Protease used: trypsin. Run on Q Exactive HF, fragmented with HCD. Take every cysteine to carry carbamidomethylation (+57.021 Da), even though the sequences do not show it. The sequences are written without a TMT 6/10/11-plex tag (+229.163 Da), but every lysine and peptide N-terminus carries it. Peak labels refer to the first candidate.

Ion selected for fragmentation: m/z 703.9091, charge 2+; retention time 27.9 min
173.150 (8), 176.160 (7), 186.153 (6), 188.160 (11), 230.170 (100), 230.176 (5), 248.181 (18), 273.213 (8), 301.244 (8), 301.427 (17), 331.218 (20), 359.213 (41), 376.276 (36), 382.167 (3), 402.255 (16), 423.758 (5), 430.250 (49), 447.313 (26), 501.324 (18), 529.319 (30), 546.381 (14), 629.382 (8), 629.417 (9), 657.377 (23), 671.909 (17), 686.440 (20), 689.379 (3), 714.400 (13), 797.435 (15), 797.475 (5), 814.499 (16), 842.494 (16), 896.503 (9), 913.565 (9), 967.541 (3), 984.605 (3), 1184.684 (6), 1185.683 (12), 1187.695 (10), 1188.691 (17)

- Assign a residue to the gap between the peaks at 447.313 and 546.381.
  The gap comes to 99.068. The residue that fits is valine (V), residue mass 99.068.

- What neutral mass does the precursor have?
  Applying (m/z − 1.00728) × 2 yields 1405.804 Da.

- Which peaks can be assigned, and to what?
  y1 +K	376.276
y2 +A	447.313
y3 +V	546.381
b1 +E	359.213
b2 +A	430.250
b3 +V	529.319
b4 +Q	657.377
b5 +G	714.400
y4-CH4SO	629.417
y5-CH4SO	686.440
y6-CH4SO	814.499
y7-CH4SO	913.565
y8-CH4SO	984.605
b6-CH4SO	797.435
b7-CH4SO	896.503
b8-CH4SO	967.541
a1	331.218
a2	402.255
a3	501.324
a4	629.382
precursor-CH4SO^2	671.909
intact tag	230.170

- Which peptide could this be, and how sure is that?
  EAVQGM(+15.99)VAK (near certain, 99%)

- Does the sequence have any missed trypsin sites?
  None present.

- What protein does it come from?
  Voltage-dependent calcium channel subunit alpha-2/delta-2 (Cacna2d2, Q6PHS9), residues 361 to 369.

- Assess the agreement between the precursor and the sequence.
  The calculated value is m/z 703.9075, and the resulting error is +2.2 ppm.